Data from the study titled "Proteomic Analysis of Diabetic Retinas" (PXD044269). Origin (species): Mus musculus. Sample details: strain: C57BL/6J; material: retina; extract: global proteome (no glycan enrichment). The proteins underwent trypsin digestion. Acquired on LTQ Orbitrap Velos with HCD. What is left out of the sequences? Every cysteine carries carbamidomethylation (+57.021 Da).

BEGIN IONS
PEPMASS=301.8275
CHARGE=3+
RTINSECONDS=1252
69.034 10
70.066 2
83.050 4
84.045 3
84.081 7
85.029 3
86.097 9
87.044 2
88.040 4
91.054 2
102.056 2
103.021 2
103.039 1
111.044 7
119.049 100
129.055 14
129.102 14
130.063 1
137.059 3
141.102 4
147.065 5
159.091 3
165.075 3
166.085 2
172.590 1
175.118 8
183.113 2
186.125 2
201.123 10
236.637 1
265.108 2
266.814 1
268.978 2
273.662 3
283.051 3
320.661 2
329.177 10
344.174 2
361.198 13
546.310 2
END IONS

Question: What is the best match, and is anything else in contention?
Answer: DLEGKWR, high, 95%

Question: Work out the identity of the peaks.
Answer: 175.118 is y1, 361.198 is y2, 546.310 is y4, 273.662 is y4²⁺, 344.174 is y2-NH3, 172.590 is y2-NH3²⁺, 236.637 is y3-NH3²⁺, 329.177 is y5-H2O²⁺, 88.040 is a1, 201.123 is a2, 84.045 is E-H2O immonium, 84.081 is K-NH3 immonium, 86.097 is L/I immonium, 102.056 is E immonium, 159.091 is W immonium

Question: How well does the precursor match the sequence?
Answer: The m/z calculates to 301.8276, so the error is -0.4 ppm.

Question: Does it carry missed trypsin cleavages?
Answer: Missed cleavage count: 1; located after K5.

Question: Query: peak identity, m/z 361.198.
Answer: m/z 361.198 = y2; the last 2 residues (WR), charge 1+.